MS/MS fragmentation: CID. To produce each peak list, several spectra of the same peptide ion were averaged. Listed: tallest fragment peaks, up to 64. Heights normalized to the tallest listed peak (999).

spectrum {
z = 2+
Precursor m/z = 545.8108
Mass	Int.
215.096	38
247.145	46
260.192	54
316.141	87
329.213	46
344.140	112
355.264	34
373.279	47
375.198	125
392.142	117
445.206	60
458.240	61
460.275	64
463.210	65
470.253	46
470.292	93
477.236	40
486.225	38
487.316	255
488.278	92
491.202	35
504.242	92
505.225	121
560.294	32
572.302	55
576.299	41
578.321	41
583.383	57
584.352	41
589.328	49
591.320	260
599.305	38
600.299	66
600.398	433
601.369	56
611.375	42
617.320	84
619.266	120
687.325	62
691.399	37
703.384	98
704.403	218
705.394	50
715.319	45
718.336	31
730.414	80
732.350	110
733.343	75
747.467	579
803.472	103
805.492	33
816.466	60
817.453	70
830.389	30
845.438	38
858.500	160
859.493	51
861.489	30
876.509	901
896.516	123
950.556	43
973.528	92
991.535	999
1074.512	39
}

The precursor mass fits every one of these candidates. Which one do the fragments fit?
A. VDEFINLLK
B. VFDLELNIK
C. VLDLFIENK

Which one? A, VDEFINLLK. b and y ions with a match: 11 for A, 4 for B and 1 for C.

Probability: 0.99
Ions assigned: y2 260.19, y3 373.28, y4 487.32, y5 600.40, y6 747.47, y7 876.51, y8 991.54, b2 215.10, b3 344.14, b4 491.20, b6 718.34, y3-H2O 355.26, y4-NH3 470.29, y5-NH3 583.38, y7-H2O 858.50, y7-NH3 859.49, y8-H2O 973.53, a3 316.14, a4 463.21, internal FIN 375.20, internal DEF 392.14, internal FINL 488.28, internal EFIN 504.24, internal DEFI 505.23